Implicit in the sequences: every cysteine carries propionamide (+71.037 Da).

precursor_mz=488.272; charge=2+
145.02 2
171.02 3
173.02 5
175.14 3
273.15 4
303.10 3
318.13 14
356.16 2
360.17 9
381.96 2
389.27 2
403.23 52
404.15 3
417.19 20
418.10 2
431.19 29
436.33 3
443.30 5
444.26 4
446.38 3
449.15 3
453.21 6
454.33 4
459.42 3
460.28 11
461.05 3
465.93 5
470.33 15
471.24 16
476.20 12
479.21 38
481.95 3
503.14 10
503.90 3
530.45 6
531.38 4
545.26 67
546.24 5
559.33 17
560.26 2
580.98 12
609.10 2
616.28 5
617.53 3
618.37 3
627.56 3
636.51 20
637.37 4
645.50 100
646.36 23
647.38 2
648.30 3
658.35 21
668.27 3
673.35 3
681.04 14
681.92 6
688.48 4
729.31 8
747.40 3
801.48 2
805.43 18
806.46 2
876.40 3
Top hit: VAFLGAGGGAR (prob. 99%)
PTMs: none | Calculated mass: 974.5298 Da | Matched intensity: 55% | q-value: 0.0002 | Observed mass: 974.529 Da
Interpreted peaks:
b2+: 171.02
y1+: 175.14
y7++: 273.15
y3+: 303.10
b3+: 318.13
y4+: 360.17
y9++ or a4+: 403.23
y5+: 417.19
y5+ isotope: 418.10
b4+: 431.19
a5+: 460.28
b5-H2O+: 470.33
y6-NH3+: 471.24
p-H2O++: 479.21
y7+: 545.26
y7+ isotope: 546.24
b6+: 559.33
b6+ isotope: 560.26
b7+: 616.28
y8+: 658.35
b8+: 673.35
b10+: 801.48
y9+: 805.43
y9+ isotope: 806.46
y10+: 876.40

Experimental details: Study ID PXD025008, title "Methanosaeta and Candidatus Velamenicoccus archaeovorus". Metaproteomics of a methanogenic limonene-degrading enrichment culture containing Methanosaeta and the Omnitrophica (OP3) epibiont Candidatus Velamenicoccus archaeovorus, to study its predatory metabolism. Two replicate cultures were split by differential centrifugation into three cell fractions (10kS cells, 100S aggregates, 100S cells), each separated by SDS-PAGE into 10 gel slices. Recorded for this sample: run type: fraction series; organism: Methanosaeta and Candidatus Velamenicoccus archaeovorus (enrichment culture); material: cells; medium: methanogenic medium with limonene as carbon source; extract: 10 000 S pellet (10kS cells); fraction: gel slice 02. Enzymatic digestion was performed using trypsin. Fragment spectra were generated by CID and measured on LTQ Orbitrap Velos. Expect fragment mass errors of up to 0.5 m/z.